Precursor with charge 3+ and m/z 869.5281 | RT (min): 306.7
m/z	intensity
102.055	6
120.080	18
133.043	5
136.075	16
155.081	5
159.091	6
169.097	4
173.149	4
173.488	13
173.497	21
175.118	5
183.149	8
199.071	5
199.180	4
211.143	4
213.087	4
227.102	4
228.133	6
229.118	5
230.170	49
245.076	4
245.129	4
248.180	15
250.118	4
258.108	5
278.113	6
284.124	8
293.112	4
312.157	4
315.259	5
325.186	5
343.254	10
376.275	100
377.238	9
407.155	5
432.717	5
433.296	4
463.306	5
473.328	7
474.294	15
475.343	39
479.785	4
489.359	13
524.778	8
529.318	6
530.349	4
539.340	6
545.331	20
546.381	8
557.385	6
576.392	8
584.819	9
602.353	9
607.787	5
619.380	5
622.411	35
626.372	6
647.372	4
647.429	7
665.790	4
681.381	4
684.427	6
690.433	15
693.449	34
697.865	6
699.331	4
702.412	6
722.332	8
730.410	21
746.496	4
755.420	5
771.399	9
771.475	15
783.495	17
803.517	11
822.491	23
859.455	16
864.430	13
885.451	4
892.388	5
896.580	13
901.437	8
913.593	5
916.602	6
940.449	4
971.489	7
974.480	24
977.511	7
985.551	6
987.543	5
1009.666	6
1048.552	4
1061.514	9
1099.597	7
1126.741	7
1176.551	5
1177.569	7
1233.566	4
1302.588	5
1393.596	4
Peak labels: 102.055 (E immonium); 120.080 (F immonium); 230.170 (cleaved tag); 325.186 (internal NPL); 376.275 (y1); 377.238 (b1); 474.294 (b2); 489.359 (y2); 576.392 (y3); 684.427 (b4); 690.433 (y4); 783.495 (b5); 803.517 (y5); 896.580 (b6); 916.602 (y6); 1009.666 (b7); 1126.741 (y8)
Peptide matches:
1) (+229.16)-FPPLVLINENNPLLINSIK(+229.16) - 99%
PTMs: a TMT 6/10/11-plex tag on the N-terminus and a TMT 6/10/11-plex tag on K19
Chemical formula: C117[13C]8H206N26[15N]2O31
Monoisotopic mass: 2605.5613 Da
Bonds covered: 13 of 18
Precursor neutral mass: 2605.562 Da
Order not shown by the fragments: P3-L4, N8-N11, P12-L13
Likely co-fragmented peptide: (+229.16)-LMAGQEDSNGC(+57.02)INYEAFVK(+229.16), charge 3, m/z 868.76; its peaks: 475.343 (y2); 545.331 (b3); 602.353 (b4); 622.411 (y3); 693.449 (y4); 730.410 (b5); 822.491 (y5); 859.455 (b6); 974.480 (b7); 985.551 (y6); 1061.514 (b8); 1099.597 (y7)

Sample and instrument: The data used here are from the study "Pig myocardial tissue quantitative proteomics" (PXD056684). The sample comes from Sus scrofa domesticus. Experimental condition: strain: Large White; material: myocardial tissue. The peptides come from proteins digested with trypsin. Acquired on Orbitrap Fusion with HCD.